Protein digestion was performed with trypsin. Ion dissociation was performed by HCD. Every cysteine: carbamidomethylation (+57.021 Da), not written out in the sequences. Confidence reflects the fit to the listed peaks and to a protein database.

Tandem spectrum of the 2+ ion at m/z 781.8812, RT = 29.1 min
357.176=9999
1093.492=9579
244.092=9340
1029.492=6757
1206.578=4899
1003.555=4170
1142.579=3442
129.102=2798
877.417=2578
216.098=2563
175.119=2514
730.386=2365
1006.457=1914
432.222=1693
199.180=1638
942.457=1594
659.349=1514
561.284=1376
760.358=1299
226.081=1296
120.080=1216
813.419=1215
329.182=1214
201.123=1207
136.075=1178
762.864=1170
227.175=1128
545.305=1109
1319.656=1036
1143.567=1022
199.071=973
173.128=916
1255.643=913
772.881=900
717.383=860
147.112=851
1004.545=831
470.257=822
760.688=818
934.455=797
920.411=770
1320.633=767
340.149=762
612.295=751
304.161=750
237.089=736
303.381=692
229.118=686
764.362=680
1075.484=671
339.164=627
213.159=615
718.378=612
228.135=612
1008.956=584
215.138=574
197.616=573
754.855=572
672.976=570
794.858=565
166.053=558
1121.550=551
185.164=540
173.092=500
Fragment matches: y1 +R 175.119, y2 +E 304.161, y3 +Q 432.222, y4 +L 545.305, y5 +N 659.349, y6 +A 730.386, y7 +M[+15.9949] 877.417, y8 +E 1006.457, y9 +S 1093.492, y10 +L 1206.578, y11 +L 1319.656, b2 +NE 244.092, b3 +L 357.176, b4 +L 470.257, y7-CH4SO 813.419, y8-CH4SO 942.457, y9-CH4SO 1029.492, y9-H2O 1075.484, y10-CH4SO 1142.579, b2-H2O 226.081, b3-H2O 339.164, b3-NH3 340.149, a2 216.098, a3 329.182, parent-H2O++ 772.881, int LS-CO 173.128, int LL-CO 199.180, int LS 201.123, int LL 227.175, int NL 228.135
Peptide: NELLSEM[+15.9949]ANLQER
Posterior probability: 0.99
Modifications: oxidation on M7; Explained intensity: 70%; Cleavages seen: 11 of 12; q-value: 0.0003; Residues the ladder does not order: N1-E2